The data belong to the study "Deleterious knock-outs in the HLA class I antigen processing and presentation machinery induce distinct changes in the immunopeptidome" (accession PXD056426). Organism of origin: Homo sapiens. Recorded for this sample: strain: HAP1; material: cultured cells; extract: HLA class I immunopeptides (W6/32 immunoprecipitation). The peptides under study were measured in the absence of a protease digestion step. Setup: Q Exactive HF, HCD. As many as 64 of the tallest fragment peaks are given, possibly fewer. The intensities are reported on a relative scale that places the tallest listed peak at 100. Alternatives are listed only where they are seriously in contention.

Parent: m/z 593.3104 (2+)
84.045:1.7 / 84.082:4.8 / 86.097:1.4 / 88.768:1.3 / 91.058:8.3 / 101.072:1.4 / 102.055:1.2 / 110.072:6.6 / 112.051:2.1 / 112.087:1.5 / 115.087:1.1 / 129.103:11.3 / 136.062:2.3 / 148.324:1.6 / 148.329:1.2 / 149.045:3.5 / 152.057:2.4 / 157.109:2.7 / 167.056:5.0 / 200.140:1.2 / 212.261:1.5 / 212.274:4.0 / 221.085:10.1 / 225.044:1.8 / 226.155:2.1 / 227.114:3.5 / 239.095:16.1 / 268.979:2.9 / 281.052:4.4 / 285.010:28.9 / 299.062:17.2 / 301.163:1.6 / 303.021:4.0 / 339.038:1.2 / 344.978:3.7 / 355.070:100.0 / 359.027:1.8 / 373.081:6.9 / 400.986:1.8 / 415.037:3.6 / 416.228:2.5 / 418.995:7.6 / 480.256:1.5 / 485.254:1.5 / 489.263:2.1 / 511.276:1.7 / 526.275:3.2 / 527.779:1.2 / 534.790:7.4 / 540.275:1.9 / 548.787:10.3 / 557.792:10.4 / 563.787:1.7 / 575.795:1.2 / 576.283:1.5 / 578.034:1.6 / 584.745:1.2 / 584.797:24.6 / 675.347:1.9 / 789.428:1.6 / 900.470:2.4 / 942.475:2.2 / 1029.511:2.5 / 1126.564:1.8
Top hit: REFIERQHA 99%
PTMs: none | Chemical formula: C51H80N18O15 | Calculated monoisotopic mass: 1184.6051 Da | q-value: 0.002 | Species: Homo sapiens | Order not shown by the fragments: F3-E5
Ion assignments:
84.045:1.7 imm E-H2O / 84.082:4.8 unknown / 86.097:1.4 imm L/I / 88.768:1.3 unknown / 91.058:8.3 unknown / 101.072:1.4 imm Q / 102.055:1.2 imm E / 110.072:6.6 imm H / 112.051:2.1 unknown / 112.087:1.5 imm R-NH3 / 115.087:1.1 unknown / 129.103:11.3 unknown / 136.062:2.3 unknown / 148.324:1.6 unknown / 148.329:1.2 unknown / 149.045:3.5 unknown / 152.057:2.4 unknown / 157.109:2.7 unknown / 167.056:5.0 unknown / 200.140:1.2 unknown / 212.261:1.5 unknown / 212.274:4.0 unknown / 221.085:10.1 unknown / 225.044:1.8 unknown / 226.155:2.1 unknown / 227.114:3.5 y2 / 239.095:16.1 unknown / 268.979:2.9 unknown / 281.052:4.4 unknown / 285.010:28.9 unknown / 299.062:17.2 unknown / 301.163:1.6 unknown / 303.021:4.0 unknown / 339.038:1.2 unknown / 344.978:3.7 unknown / 355.070:100.0 unknown / 359.027:1.8 unknown / 373.081:6.9 unknown / 400.986:1.8 unknown / 415.037:3.6 unknown / 416.228:2.5 b6 2+ / 418.995:7.6 unknown / 480.256:1.5 b7 2+ / 485.254:1.5 unknown / 489.263:2.1 unknown / 511.276:1.7 y4 / 526.275:3.2 unknown / 527.779:1.2 unknown / 534.790:7.4 unknown / 540.275:1.9 b8-NH3 2+ / 548.787:10.3 b8 2+ / 557.792:10.4 unknown / 563.787:1.7 unknown / 575.795:1.2 unknown / 576.283:1.5 unknown / 578.034:1.6 unknown / 584.745:1.2 unknown / 584.797:24.6 precursor-NH3 2+ / 675.347:1.9 b5 / 789.428:1.6 unknown / 900.470:2.4 y7 / 942.475:2.2 b7-NH3 / 1029.511:2.5 y8 / 1126.564:1.8 unknown